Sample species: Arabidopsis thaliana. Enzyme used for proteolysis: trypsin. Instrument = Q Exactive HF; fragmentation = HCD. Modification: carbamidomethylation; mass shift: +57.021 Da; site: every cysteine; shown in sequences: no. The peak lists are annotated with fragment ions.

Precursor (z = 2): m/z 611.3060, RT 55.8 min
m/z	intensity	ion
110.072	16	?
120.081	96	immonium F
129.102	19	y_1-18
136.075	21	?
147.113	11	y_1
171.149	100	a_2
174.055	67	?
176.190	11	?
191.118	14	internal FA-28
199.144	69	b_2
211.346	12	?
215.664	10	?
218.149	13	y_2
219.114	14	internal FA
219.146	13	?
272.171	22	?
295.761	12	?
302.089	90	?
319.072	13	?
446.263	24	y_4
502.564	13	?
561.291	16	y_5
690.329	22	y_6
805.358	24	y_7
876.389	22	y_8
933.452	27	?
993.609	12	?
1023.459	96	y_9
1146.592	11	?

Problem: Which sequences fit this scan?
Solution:
1. VVFADEDDIAK | secure

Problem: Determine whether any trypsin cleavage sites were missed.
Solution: No.